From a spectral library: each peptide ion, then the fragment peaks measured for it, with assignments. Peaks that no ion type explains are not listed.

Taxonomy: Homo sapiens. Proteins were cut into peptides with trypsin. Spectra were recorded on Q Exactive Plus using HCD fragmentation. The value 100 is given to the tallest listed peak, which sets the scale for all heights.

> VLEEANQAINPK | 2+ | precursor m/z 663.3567
101.071	3	imm Q
102.055	4	imm E
129.102	10	y1-H2O
130.086	2	y1-NH3
147.113	8	y1
185.164	100	a2
186.087	2	int. AN
213.159	61	b2
215.139	9	int. LE-CO
226.154	4	y2-H2O
241.082	6	int. EE-H2O
243.132	15	int. LE
244.165	45	y2
259.092	10	int. EE
314.145	4	int. ANQ
315.127	3	int. EAN
330.128	3	int. EEA
341.180	10	y3-NH3
342.200	10	b3
358.207	47	y3
372.175	7	int. LEE
427.228	4	int. NQAI
471.291	9	y4
542.331	16	y5
653.361	6	y6-NH3
670.378	10	y6
784.433	21	y7
855.465	32	y8
984.506	32	y9
1095.528	4	y10-H2O
1113.550	44	y10
Reliability: 0.99

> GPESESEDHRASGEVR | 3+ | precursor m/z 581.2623
127.087	55	a2
155.081	51	b2
175.119	8	y1
199.108	1	int. PE-CO
217.081	3	int. ES
227.102	7	int. PE
256.129	7	a3
266.113	2	b3-H2O
274.187	25	y2
284.124	17	b3
371.159	2	b4
447.730	2	y8-NH3(2+)
456.244	100	y8(2+)
482.193	2	b5-H2O
500.199	2	b5
505.248	2	y9-NH3(2+)
513.759	6	y9(2+)
562.258	21	y15(3+)
575.259	3	precursor-H2O(3+)
578.277	7	y10(2+)
612.786	2	y11-H2O(2+)
618.324	2	y6
621.794	35	y11(2+)
677.805	2	y12-NH3(2+)
686.317	25	y12(2+)
720.827	8	y13-H2O(2+)
729.832	92	y13(2+)
785.349	24	y14-H2O(2+)
794.355	53	y14(2+)
Reliability: 0.99